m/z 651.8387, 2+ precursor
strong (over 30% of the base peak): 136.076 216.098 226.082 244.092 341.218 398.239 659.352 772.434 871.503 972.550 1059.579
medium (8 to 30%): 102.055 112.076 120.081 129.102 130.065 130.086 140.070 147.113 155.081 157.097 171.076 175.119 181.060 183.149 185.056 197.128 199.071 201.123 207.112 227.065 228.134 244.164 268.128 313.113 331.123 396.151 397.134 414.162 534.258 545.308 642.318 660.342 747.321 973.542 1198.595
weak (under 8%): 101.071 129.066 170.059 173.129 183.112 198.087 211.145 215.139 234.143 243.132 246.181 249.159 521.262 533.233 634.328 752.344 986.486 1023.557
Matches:
1) NESTVLNFGPPK [99%]
Mods: none | Calculated mass: 1301.6616 Da | Cleavages seen: 10 of 11 | Source protein: TPM domain-containing protein (AXG93_1842s1090, A0A176WGG9) | Protein positions: 72-83 | Observed mass: 1301.663 Da | Order not fixed by the main ion series: N1-E2
Peak assignments:
102.055 immonium E
120.081 immonium F
129.102 y1-H2O
130.086 y1-NH3
147.113 y1
155.081 internal-GP
173.129 internal-TV-CO
183.112 internal-TV-H2O
201.123 internal-TV
216.098 a2
226.082 b2-H2O
227.065 b2-NH3
228.134 internal-LN
244.092 b2
244.164 y2
313.113 b3-H2O
331.123 b3
341.218 y3
398.239 y4
414.162 b4-H2O
545.308 y5
642.318 y6-NH3
659.352 y6
772.434 y7
871.503 y8
972.550 y9
1059.579 y10

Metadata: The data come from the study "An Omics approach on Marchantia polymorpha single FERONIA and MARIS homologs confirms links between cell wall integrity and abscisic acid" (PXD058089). Sample source (organism): Marchantia polymorpha. The digesting enzyme was trypsin. Data were collected with HCD fragmentation on Q Exactive Plus.